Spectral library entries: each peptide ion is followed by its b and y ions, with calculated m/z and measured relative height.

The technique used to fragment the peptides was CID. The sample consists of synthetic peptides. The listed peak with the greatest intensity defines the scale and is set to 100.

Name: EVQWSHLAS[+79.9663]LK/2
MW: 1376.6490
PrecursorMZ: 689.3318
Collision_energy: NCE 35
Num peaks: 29
229.1183 14 b2+
260.1969 33 y2+
306.1618 3 y5++
357.1768 38 b3+
374.6913 22 y6++
384.1772 7 b6++
418.2073 2 y7++
427.1952 70 y3+
440.7192 6 b7++
476.2378 5 b8++
498.2323 19 y4+
511.2470 22 y8++
543.2562 53 b4+
559.7369 31 b9++
575.2762 65 y9++
611.3164 62 y5+
616.2790 28 b10++
624.8105 47 y10++
630.2882 47 b5+
748.3753 43 y6+
767.3471 23 b6+
835.4073 84 y7+
880.4312 34 b7+
951.4683 54 b8+
1021.4866 100 y8+
1118.4667 6 b9+
1149.5453 12 y9+
1231.5507 9 b10+
1248.6136 3 y10+

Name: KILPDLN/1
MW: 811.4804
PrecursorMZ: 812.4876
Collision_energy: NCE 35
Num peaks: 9
246.1448 4 y2+
355.2704 10 b3+
361.1718 2 y3+
452.3231 2 b4+
458.2245 100 y4+
567.3501 29 b5+
571.3086 32 y5+
680.4341 52 b6+
684.3926 3 y6+

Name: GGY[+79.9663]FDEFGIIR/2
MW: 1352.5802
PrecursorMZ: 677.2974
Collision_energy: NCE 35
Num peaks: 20
288.2030 36 y2+
303.1921 4 y5++
358.0799 26 b3+
401.2871 11 y3+
425.2269 3 y7++
458.3085 66 y4+
498.7611 10 y8++
505.1483 17 b4+
605.3770 66 y5+
620.1752 43 b5+
648.7867 100 y10++
734.4196 25 y6+
749.2178 30 b6+
849.4465 43 y7+
896.2863 36 b7+
953.3077 15 b8+
996.5149 43 y8+
1066.3917 36 b9+
1179.4758 18 b10+
1239.5446 2 y9+

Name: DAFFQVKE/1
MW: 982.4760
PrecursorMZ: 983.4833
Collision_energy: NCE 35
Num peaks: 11
276.1554 4 y2+
334.1397 33 b3+
375.2238 21 y3+
481.2082 34 b4+
503.2824 17 y4+
609.2667 39 b5+
650.3508 25 y5+
708.3351 100 b6+
797.4192 17 y6+
836.4301 5 b7+
868.4564 66 y7+

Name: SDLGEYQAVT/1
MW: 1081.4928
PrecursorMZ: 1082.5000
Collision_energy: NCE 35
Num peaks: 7
581.2930 1 y5+
665.2777 2 b6+
767.3570 1 y7+
793.3363 10 b7+
864.3734 24 b8+
880.4411 2 y8+
963.4418 100 b9+

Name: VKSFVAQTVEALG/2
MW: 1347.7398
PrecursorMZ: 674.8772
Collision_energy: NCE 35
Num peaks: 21
260.1605 2 y3+
315.2027 3 b3+
389.2031 5 y4+
462.2711 4 b4+
480.7793 3 b9++
488.2715 3 y5+
545.3006 13 b10++
561.3395 18 b5+
580.8192 49 b11++
589.3192 8 y6+
625.3430 2 y12++
632.3766 12 b6+
637.3611 100 b12++
717.3777 5 y7+
760.4352 16 b7+
788.4149 11 y8+
861.4828 4 b8+
960.5513 16 b9+
1034.5516 2 y10+
1089.5939 8 b10+
1160.6310 23 b11+

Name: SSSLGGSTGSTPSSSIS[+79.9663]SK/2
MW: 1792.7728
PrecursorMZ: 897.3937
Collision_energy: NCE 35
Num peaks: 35
375.1874 2 b4+
401.1432 12 y3+
432.2089 3 b5+
489.2303 4 b6+
514.2272 2 y4+
576.2624 3 b7+
601.2593 8 y5+
609.7661 1 y12++
653.2821 9 y13++
677.3101 8 b8+
681.7928 3 y14++
688.2913 9 y6+
710.3036 4 y15++
734.3315 5 b9+
766.8456 15 y16++
775.3234 17 y7+
810.3616 15 y17++
821.3635 12 b10+
853.8776 9 y18++
872.3761 100 y8+
922.4113 14 b11+
973.4238 19 y9+
1019.4640 12 b12+
1060.4558 12 y10+
1106.4960 6 b13+
1117.4773 32 y11+
1193.5281 4 b14+
1218.5249 15 y12+
1280.5601 4 b15+
1305.5570 8 y13+
1362.5785 8 y14+
1393.6442 9 b16+
1419.5999 16 y15+
1532.6840 1 y16+
1647.6746 1 b18+

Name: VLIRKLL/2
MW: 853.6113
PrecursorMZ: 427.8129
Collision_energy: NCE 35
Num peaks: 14
132.1019 3 y1+
213.1598 18 b2+
245.1860 9 y2+
305.7236 1 b5++
321.7367 18 y5++
362.2656 100 b6++
373.2809 3 y3+
378.2787 43 y6++
482.3449 4 b4+
529.3820 14 y4+
610.4399 26 b5+
642.4661 72 y5+
723.5240 13 b6+
755.5502 8 y6+